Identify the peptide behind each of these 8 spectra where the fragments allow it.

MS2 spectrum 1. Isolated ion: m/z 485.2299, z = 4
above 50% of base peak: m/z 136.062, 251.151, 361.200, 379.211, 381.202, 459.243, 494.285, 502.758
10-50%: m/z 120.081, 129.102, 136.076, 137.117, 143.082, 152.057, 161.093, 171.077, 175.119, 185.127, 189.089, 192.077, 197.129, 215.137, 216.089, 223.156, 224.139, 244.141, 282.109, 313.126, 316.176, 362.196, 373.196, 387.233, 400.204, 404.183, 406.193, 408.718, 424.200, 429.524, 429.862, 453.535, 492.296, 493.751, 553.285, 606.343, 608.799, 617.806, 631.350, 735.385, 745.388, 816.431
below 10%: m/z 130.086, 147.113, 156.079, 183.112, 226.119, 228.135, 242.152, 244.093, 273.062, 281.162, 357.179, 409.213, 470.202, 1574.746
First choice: HLQLNETSTANHIHS(+79.97)R
Reliability: 99%
Other contenders: none
Modifications: phosphorylation on S15
Taxon: Homo sapiens
Residues whose order the peaks leave open: H1-L2, T7-S15
Assigned peaks:
175.119  y1
251.151  b2
379.211  b3
492.296  b4
606.343  b5
735.385  b6
244.141  y2-H3PO4
381.202  y3-H3PO4
494.285  y4-H3PO4
631.350  y5-H3PO4
316.176  y5-H3PO4²⁺
745.388  y6-H3PO4
373.196  y6-H3PO4²⁺
816.431  y7-H3PO4
408.718  y7-H3PO4²⁺
459.243  y8-H3PO4²⁺
502.758  y9-H3PO4²⁺
553.285  y10-H3PO4²⁺
617.806  y11-H3PO4²⁺
361.200  b3-H2O
223.156  a2
161.093  TS-CO internal
171.077  TS-H2O internal
189.089  TS internal
228.135  LN internal
242.152  LQ internal
244.093  NE internal
357.179  LNE internal
424.200  TANH internal
409.213  y7-H3PO4²⁺ iso1

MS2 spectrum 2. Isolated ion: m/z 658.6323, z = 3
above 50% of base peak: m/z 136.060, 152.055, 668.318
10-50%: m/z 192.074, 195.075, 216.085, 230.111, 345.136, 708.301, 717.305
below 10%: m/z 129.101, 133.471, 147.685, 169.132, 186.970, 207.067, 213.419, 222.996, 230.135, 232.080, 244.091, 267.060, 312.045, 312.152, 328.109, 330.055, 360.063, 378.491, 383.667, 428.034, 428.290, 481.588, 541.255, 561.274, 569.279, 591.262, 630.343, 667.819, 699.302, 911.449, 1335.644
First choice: no peptide assigned

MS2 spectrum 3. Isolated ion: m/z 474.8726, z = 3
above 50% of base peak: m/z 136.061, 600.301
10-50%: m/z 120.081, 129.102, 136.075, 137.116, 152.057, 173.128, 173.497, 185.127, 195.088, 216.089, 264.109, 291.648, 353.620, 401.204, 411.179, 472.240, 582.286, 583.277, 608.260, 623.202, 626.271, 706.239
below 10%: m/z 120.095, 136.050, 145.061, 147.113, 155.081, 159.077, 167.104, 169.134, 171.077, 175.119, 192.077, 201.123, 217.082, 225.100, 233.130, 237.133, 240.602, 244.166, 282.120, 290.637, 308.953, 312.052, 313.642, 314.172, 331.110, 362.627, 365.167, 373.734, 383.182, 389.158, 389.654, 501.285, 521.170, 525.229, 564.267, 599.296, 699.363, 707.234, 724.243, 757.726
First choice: HGS(+79.97)FNTVQASER(+10.01)
Reliability: 98%
Other contenders: none
Modifications: phosphorylation on S3 and a heavy SILAC label on R12
Taxon: Homo sapiens
Residues whose order the peaks leave open: H1-G2, S3-N5
Assigned peaks:
185.127  y1
314.172  y2
401.204  y3
472.240  y4
600.301  y5
699.363  y6
195.088  b2
623.202  b5
724.243  b6
362.627  b6²⁺
582.286  y5-H2O
583.277  y5-NH3
291.648  y5-H2O²⁺
264.109  b3-H3PO4
411.179  b4-H3PO4
525.229  b5-H3PO4
626.271  b6-H3PO4
706.239  b6-H2O
707.234  b6-NH3
313.642  b6-H3PO4²⁺
353.620  b6-H2O²⁺
159.077  AS internal
173.128  TV-CO internal
201.123  TV internal
217.082  SE internal
120.081  immonium F

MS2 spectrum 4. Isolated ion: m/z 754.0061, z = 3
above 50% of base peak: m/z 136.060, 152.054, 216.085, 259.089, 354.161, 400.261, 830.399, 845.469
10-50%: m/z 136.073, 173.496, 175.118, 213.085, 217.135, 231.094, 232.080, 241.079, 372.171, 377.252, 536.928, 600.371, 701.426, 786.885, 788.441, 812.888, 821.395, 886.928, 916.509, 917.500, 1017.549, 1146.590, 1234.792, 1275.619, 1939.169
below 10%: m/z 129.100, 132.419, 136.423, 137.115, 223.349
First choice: EELMSS(+79.97)DLEETAGSTSIPKR
Reliability: 95%
Other contenders: EELMS(+79.97)SDLEETAGSTSIPKR, probability 5%
Modifications: phosphorylation on S6
Taxon: Homo sapiens
Residues whose order the peaks leave open: M4-L8, S16-I17, P18-K19
Assigned peaks, taking the likeliest candidate:
175.118  y1
400.261  y3
600.371  y5
701.426  y6
788.441  y7
845.469  y8
916.509  y9
1017.549  y10
1146.590  y11
1275.619  y12
259.089  b2
372.171  b3
786.885  y15-H3PO4²⁺
830.399  y16-H3PO4²⁺
241.079  b2-H2O
354.161  b3-H2O
231.094  a2
917.500  y9 iso1

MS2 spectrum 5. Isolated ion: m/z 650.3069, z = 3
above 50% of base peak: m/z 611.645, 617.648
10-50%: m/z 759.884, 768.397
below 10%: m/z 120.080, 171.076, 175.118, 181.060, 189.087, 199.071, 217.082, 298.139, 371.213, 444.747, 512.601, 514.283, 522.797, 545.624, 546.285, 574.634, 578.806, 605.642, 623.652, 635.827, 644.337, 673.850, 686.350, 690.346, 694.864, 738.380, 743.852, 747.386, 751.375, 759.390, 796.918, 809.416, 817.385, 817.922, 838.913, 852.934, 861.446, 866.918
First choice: ESVFTNERFPLRMS(+79.97)R
Reliability: 98%
Other contenders: none
Modifications: phosphorylation on S14
Taxon: Homo sapiens
Residues whose order the peaks leave open: E1-S2, T5-S14
Assigned peaks:
175.118  y1
743.852  y11²⁺
817.385  y12²⁺
866.918  y13²⁺
217.082  b2
371.213  y6-H3PO4²⁺
444.747  y7-H3PO4²⁺
522.797  y8-H3PO4²⁺
644.337  y10-H3PO4²⁺
694.864  y11-H3PO4²⁺
768.397  y12-H3PO4²⁺
861.446  y14-H3PO4²⁺
199.071  b2-H2O
298.139  b3-H2O
838.913  b14-H3PO4²⁺
189.087  a2
617.648  precursor-H3PO4³⁺
120.080  immonium F

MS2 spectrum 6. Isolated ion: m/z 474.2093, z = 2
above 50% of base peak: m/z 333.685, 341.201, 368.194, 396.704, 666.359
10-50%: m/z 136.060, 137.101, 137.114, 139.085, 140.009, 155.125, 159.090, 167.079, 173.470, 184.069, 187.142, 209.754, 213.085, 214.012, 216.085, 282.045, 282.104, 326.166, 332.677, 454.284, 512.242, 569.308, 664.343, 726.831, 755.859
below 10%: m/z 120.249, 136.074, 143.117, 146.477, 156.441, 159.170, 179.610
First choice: GGS(+79.97)PDLWK(+8.01)
Reliability: 99%
Other contenders: none
Modifications: phosphorylation on S3 and a heavy SILAC label on K8
Taxon: Homo sapiens
Residues whose order the peaks leave open: G1-S3
Assigned peaks:
155.125  y1
341.201  y2
454.284  y3
569.308  y4
666.359  y5
333.685  y5²⁺
282.045  b3
137.114  y1-H2O
368.194  y6-H3PO4²⁺
396.704  y7-H3PO4²⁺
184.069  b3-H3PO4
213.085  PD internal
326.166  PDL internal
512.242  PDLW internal
159.090  immonium W

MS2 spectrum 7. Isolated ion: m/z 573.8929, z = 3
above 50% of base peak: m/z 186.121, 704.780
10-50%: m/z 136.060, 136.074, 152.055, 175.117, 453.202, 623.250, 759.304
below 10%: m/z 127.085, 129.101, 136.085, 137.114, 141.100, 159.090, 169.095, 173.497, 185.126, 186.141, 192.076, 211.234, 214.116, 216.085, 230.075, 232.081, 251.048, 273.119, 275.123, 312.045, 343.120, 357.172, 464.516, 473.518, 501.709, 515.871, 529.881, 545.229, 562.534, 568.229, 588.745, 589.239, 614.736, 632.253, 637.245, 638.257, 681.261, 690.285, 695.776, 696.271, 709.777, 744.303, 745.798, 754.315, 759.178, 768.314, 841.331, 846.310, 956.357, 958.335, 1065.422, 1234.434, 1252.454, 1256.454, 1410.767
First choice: NVYS(+79.97)SSRYDDYDR
Reliability: 90%
Other contenders: NVYSS(+79.97)SRYDDYDR, probability 10%
Modifications: phosphorylation on S4
Taxon: Homo sapiens
Residues whose order the peaks leave open: N1-V2, Y3-S4, Y8-D9, Y11-D12
Assigned peaks, taking the likeliest candidate:
175.117  y1
453.202  y3
568.229  y4
846.310  y6
501.709  y7²⁺
545.229  y8²⁺
588.745  y9²⁺
214.116  b2
273.119  y2-NH3
623.250  y10-H3PO4²⁺
704.780  y11-H3PO4²⁺
754.315  y12-H3PO4²⁺
186.121  a2
136.074  immonium Y
589.239  y9²⁺ iso1

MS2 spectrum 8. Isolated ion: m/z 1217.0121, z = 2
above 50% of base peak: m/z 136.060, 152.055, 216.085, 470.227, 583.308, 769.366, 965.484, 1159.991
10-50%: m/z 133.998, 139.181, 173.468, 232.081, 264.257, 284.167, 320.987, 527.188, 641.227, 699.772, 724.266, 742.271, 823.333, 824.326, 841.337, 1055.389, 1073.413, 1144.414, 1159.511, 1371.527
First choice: none found

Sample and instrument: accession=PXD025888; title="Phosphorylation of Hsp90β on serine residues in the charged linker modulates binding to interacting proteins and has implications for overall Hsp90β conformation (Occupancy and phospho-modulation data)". The sample derives from Homo sapiens. Instrument: Orbitrap Fusion.